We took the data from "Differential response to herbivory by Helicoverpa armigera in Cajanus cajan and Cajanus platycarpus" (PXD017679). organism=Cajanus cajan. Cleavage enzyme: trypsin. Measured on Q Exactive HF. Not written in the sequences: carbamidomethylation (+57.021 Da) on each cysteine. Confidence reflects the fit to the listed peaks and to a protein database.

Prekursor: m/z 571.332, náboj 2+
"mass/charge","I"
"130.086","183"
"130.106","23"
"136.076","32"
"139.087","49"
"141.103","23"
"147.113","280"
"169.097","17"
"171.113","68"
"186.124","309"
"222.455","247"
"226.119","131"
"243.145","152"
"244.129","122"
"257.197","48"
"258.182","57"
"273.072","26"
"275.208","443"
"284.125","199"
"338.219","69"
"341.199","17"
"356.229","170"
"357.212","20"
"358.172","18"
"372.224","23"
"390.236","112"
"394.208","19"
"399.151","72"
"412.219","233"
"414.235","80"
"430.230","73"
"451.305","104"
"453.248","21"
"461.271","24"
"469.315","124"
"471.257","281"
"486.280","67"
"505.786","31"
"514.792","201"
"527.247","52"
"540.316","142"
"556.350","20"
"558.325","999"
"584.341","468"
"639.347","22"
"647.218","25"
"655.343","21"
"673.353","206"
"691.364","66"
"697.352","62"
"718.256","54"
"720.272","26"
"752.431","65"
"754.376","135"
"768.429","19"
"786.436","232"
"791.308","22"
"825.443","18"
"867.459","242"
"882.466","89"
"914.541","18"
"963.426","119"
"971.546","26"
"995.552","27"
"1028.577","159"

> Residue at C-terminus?
Lysine (K)

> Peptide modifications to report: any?
No, nothing to report.

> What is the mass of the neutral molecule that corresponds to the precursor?
By the relation M = (m/z − 1.00728) × 2, M is 1140.649 Da.

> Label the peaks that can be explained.
130.086 [y1-NH3], 141.103 [PA-CO internal], 147.113 [y1], 169.097 [PA internal], 171.113 [b2], 186.124 [GK internal], 243.145 [GGK internal], 244.129 [DK internal], 257.197 [y2-H2O], 258.182 [y2-NH3], 275.208 [y2], 284.125 [DPA internal], 338.219 [b4-H2O], 341.199 [b7++], 356.229 [b4], 357.212 [KLD internal], 372.224 [y3-H2O], 390.236 [y3], 399.151 [DPAD internal], 412.219 [PADK internal], 414.235 [GKLD internal], 451.305 [b5-H2O], 461.271 [y4], 469.315 [b5], 486.280 [y9++], 505.786 [y10-H2O++], 514.792 [y10++], 540.316 [y5-H2O], 556.350 [a6], 558.325 [y5], 584.341 [b6], 655.343 [y6-H2O], 673.353 [y6], 752.431 [b8], 768.429 [y7-H2O], 786.436 [y7], 867.459 [b9], 914.541 [y8], 971.546 [y9], 995.552 [b10], 1028.577 [y10]

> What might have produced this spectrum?
IGGKLDPADKK 99%

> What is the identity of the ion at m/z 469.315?
The peak at m/z 469.315 comes from b5, that is, the first 5 residues (IGGKL), charge 1+.

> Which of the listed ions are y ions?
y1, y2, y3, y4, y5, y6, y7, y8, y9 and y10.